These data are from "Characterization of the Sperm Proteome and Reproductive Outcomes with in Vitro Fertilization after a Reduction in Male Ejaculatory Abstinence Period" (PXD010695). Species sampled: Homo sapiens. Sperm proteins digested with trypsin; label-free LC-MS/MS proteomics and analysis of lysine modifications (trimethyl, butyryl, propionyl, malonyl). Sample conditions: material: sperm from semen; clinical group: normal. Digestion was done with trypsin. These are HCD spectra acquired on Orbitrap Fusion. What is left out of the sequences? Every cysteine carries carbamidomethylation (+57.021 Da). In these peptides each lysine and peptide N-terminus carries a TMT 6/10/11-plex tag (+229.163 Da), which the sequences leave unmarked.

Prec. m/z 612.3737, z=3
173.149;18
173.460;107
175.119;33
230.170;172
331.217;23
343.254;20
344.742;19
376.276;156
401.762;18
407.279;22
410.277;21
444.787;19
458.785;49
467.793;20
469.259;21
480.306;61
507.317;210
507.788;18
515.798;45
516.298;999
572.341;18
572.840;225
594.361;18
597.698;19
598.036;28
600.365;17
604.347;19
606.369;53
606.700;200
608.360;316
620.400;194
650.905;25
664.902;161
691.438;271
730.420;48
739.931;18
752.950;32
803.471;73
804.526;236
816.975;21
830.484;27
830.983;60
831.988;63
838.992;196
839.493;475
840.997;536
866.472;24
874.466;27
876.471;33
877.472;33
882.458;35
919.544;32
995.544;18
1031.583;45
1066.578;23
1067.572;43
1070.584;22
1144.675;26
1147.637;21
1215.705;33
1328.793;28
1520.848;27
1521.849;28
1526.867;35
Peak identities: intact tag (230.170); b1 (331.217); b2 2+ (344.742); y1 (376.276); b3 2+ (401.762); b4 2+ (458.785); y2 (507.317); b5-NH3 2+ (507.788); b5 2+ (516.298); b6 2+ (572.840); prec-H2O 3+ (606.369); prec-NH3 3+ (606.700); b7 2+ (608.360); y3 (620.400); b8 2+ (664.902); y4 (691.438); b9 2+ (730.420); y9 2+ (752.950); y5 (804.526); y6 (919.544); b5 (1031.583); b6 (1144.675); y8 (1147.637); b7 (1215.705); b8 (1328.793)
Peptide candidates:
1) TKNNDIALMK - 0.99
Modified residues: only the fixed ones
Calculated monoisotopic mass: 1834.0955 Da
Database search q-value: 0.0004
Protein: Transmembrane protease serine 2 (TMPRSS2, O15393)
Measured neutral mass: 1834.099 Da
Residues whose order the peaks leave open: none